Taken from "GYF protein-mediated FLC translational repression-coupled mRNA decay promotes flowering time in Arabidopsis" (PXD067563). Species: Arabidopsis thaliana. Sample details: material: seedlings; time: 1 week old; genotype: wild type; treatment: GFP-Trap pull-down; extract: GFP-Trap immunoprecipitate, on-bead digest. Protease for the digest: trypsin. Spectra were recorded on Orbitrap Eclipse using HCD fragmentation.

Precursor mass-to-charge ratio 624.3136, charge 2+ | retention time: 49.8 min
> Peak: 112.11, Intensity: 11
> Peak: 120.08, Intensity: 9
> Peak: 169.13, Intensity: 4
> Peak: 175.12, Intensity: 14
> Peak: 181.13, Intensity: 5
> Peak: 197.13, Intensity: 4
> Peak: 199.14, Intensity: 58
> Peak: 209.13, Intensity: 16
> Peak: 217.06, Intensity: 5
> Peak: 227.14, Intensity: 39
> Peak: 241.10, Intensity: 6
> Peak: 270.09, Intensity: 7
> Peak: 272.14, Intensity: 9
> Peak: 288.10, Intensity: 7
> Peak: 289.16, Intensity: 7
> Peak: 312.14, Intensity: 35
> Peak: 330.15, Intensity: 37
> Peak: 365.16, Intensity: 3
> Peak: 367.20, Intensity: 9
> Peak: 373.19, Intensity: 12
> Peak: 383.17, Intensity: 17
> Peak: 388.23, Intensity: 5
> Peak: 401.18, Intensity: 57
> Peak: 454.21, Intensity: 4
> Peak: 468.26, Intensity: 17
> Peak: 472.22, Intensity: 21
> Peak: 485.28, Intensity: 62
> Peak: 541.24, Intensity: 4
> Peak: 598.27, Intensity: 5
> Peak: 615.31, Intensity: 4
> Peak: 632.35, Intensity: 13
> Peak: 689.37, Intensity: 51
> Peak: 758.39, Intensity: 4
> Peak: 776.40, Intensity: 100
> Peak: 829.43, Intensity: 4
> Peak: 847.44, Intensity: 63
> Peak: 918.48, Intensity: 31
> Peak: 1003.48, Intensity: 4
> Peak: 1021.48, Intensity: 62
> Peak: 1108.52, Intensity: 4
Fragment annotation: 175.12 (y1), 289.16 (y2), 689.37 (y5), 776.40 (y6), 847.44 (y7), 401.18 (b3), 472.22 (b4), 272.14 (y2-17), 485.28 (y4-18), 758.39 (y6-18), 829.43 (y7-18), 383.17 (b3-18), 454.21 (b4-18), 541.24 (b5-18), 373.19 (a3), 615.31 (precursor-18^2)
Match: [Acetyl]-MVQASWTLNR
Est. probability: 70%
Measured neutral mass: 1246.613 Da